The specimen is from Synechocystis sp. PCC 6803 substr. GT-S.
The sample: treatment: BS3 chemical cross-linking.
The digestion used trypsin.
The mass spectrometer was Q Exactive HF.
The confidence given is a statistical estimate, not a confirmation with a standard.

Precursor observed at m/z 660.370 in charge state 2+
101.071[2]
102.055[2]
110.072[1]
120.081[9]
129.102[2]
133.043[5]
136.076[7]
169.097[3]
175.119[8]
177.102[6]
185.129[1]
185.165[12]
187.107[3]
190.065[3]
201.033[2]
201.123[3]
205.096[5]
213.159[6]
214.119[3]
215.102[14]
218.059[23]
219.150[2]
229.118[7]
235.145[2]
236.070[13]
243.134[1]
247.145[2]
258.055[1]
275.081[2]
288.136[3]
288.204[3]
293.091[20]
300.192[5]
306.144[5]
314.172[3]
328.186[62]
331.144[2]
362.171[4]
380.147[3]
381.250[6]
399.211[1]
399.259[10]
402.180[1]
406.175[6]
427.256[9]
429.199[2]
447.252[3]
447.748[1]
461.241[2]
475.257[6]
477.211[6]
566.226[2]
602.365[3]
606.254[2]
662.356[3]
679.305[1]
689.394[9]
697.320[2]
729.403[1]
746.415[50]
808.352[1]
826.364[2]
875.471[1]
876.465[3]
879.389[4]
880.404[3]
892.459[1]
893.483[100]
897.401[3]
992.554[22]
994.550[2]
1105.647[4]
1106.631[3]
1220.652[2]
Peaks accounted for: 120.081 [F immonium] | 175.119 [y1] | 177.102 [internal FG-CO] | 185.165 [internal LV-CO] | 187.107 [a2] | 201.123 [internal SI] | 205.096 [internal FG] | 213.159 [internal LV] | 215.102 [b2] | 219.150 [internal VF-CO] | 229.118 [internal DL] | 247.145 [internal VF] | 288.204 [y2] | 300.192 [a3] | 328.186 [b3] | 399.259 [a4] | 406.175 [internal FGSN] | 427.256 [b4] | 447.252 [y8^2+] | 475.257 [internal DLVF] | 602.365 [y5] | 689.394 [y6] | 746.415 [y7] | 875.471 [y8-H2O] | 876.465 [y8-NH3] | 893.483 [y8] | 992.554 [y9] | 1105.647 [y10] | 1220.652 [y11]
Peptide call: VDLVFGSNSILR, probability 99%
Modifications: none
Chemical formula: C59H98N16O18
Monoisotopic mass: 1318.7245 Da
Explained intensity: 70%
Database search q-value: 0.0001
Species: Synechocystis sp.
Precursor neutral mass: 1318.725 Da